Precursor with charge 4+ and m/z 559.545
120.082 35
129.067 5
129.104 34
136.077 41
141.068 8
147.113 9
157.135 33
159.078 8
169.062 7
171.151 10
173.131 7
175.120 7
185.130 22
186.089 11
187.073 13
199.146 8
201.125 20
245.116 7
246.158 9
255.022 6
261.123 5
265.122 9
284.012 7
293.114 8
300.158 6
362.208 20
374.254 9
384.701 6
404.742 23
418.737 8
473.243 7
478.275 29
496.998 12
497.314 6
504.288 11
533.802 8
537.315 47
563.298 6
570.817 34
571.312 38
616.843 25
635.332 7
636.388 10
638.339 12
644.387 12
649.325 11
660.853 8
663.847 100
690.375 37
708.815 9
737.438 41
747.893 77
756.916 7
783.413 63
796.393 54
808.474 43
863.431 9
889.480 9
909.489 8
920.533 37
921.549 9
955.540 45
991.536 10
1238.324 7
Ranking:
  YEKLDFLGEGQFATVYKAR (confidence 99%)
Calculated mass: 2234.1372 Da | Intensity explained: 52%
Matched peaks: y12 2+ 663.847 | b6 796.393 | y4 537.315 | y8 955.540 | y7 808.474 | y6 737.438 | imm(Y) 136.077 | imm(F) 120.082 | y10 2+ 570.817 | y8 2+ 478.275 | y7 2+ 404.742 | internal TV 201.125 | internal GE 187.073 | internal KLDF 504.288 | b5 649.325 | internal GQ 186.089 | y5 636.388 | a2 265.122 | y2 246.158 | y3 374.254 | internal GE-CO 159.078 | b2 293.114 | internal GE-H2O 169.062 | y11 2+ 635.332 | y1 175.120 | internal TV-CO 173.131 | internal LGE 300.158

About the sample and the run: Biological source: Homo sapiens. Peptides were produced with trypsin as the protease. Fragmented by HCD.